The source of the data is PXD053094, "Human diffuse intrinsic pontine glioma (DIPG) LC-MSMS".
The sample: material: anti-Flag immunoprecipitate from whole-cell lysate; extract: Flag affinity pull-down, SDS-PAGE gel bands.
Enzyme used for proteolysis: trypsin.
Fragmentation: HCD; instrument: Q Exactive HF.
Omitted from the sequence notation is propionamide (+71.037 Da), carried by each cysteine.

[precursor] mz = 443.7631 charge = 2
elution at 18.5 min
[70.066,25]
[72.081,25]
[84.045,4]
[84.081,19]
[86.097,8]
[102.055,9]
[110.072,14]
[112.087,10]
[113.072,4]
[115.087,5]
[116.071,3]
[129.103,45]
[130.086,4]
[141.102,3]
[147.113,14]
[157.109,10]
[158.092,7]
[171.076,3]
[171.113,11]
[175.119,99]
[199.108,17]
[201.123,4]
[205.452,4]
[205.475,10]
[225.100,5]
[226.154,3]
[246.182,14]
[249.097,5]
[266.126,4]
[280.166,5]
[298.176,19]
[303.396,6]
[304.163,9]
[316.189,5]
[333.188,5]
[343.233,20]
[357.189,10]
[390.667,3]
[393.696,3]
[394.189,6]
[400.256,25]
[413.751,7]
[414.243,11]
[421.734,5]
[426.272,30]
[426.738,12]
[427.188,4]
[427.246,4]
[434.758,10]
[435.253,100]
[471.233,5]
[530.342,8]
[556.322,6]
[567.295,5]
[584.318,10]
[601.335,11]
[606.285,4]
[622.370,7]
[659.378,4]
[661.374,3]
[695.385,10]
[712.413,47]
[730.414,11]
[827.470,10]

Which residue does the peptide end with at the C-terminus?
Arginine [R].

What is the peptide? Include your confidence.
RAENLKR
Probability correct: 99%
Alternative assignments: none in contention

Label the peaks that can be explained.
84.045 [imm. E-H2O], 84.081 [imm. K-NH3], 86.097 [imm. L/I], 102.055 [imm. E], 112.087 [imm. R-NH3], 157.109 [y1-H2O], 158.092 [y1-NH3], 175.119 [y1], 357.189 [b3], 434.758 [precursor-H2O++], 435.253 [precursor-NH3++], 471.233 [b4], 530.342 [y4], 556.322 [a5], 567.295 [b5-NH3], 584.318 [b5], 659.378 [y5], 695.385 [b6-NH3], 712.413 [b6], 730.414 [y6]

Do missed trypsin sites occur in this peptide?
The chain stayed uncut after R1 and K6, which makes 2.

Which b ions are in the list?
b3, b4, b5 and b6.

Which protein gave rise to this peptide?
Coiled-coil domain-containing protein 86 (CCDC86, Q9H6F5), residues 302 to 308.

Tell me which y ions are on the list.
y1, y4, y5 and y6.